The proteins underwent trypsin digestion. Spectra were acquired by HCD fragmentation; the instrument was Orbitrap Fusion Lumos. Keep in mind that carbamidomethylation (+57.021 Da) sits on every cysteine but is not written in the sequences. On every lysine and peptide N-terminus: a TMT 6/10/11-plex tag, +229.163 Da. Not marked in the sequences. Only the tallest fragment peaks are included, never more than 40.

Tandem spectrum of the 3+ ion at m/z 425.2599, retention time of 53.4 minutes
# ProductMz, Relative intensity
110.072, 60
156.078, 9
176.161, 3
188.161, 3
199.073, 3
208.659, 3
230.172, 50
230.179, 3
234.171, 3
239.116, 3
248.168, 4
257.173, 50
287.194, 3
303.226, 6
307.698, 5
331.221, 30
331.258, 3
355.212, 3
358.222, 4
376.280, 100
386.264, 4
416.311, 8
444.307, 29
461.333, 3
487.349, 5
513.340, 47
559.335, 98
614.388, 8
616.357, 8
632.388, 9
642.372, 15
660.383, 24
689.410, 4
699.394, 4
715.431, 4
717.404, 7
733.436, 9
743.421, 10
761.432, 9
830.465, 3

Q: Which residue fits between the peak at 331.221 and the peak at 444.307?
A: The distance between the peaks is 113.086, which fits the residue mass of leucine or isoleucine (L/I), 113.084.

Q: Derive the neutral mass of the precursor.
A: 1272.758 Da = 3 × (m/z − 1.00728).

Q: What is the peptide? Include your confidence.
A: TIDTTHK
Reliability: firm

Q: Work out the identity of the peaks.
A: 376.28 y1, 559.34 b3, 110.07 imm H, 257.17 y2 2+, 230.17 intact tag, 513.34 y2, 331.22 b1, 444.31 b2, 660.38 b4, 642.37 b4-H2O, 743.42 b5-H2O, 761.43 b5, 632.39 a4, 733.44 a5, 416.31 a2, 614.39 y3, 303.23 a1, 307.70 y3 2+, 358.22 y4 2+, 715.43 y4, 239.12 internal-TH, 830.47 y5

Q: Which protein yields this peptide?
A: Shikimate kinase (aroK, B8FQ91), residues 177 to 183.

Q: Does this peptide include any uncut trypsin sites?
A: Zero missed sites.

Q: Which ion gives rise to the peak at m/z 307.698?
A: m/z 307.698 = y3 2+; the last 3 residues (THK), charge 2+.